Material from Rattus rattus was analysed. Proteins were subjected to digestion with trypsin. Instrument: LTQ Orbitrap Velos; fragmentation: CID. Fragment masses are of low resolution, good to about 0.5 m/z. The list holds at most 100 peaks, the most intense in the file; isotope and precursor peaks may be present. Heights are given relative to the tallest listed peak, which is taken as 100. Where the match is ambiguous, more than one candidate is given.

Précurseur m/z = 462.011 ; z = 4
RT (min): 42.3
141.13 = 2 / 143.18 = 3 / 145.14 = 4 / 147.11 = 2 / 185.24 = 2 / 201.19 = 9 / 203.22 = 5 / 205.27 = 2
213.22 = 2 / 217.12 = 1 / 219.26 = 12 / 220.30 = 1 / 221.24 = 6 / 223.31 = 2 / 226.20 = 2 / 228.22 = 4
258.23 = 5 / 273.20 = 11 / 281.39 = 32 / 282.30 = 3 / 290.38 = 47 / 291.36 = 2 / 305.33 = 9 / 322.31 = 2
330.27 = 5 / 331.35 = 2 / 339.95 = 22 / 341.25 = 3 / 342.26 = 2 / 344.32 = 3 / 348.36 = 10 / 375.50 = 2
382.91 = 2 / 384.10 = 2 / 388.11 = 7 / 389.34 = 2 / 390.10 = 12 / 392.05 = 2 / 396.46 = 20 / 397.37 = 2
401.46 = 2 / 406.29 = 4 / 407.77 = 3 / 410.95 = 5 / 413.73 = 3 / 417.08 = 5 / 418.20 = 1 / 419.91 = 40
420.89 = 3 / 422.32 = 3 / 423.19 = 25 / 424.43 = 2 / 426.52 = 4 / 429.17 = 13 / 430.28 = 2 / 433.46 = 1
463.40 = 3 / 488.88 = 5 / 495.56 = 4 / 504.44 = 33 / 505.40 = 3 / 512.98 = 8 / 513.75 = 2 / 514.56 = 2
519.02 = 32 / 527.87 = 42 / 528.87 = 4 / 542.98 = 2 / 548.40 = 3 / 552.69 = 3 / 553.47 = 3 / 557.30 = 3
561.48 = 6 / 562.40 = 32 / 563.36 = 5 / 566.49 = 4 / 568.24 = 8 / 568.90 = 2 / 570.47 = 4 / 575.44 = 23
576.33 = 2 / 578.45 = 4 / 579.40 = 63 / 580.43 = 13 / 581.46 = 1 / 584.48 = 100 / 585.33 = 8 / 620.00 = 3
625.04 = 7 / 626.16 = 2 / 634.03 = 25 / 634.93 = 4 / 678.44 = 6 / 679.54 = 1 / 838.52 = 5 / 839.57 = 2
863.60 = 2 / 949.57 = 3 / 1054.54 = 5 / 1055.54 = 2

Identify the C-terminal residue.
Lysine, K.

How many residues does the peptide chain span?
10 residues.

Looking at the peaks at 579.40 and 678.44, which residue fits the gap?
With a residue mass of 99.07, valine (V) matches the gap of 99.04.

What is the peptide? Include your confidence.
- (ac)-TM(ox)DK(itraq8)SELVQK(itraq8) 99%

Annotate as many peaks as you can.
y2+ at 579.40, y2++ at 290.38, y3+ at 678.44, y3++ at 339.95, y4++ at 396.46, y6++ at 504.44, b4+ at 838.52, b4++ at 419.91, b6+ at 1054.54, b6++ at 527.87, b7++ at 584.48, b8++ at 634.03, b2-H2O+ at 273.20, b3-H2O+ at 388.11, b7-H2O++ at 575.44, y8+++ or b6-H2O++ at 519.02, y2+ 13C at 580.43, y3+ 13C at 679.54, b4+ 13C at 839.57, b6+ 13C at 1055.54

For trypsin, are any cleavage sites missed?
Yes; the enzyme missed 1, after K4.

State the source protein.
14-3-3 protein beta/alpha (Ywhab, P35213, Rattus norvegicus), residues 2 to 11.

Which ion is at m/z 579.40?
m/z 579.40 is labelled y2+, which refers to the last 2 residues (QK), charge 1+.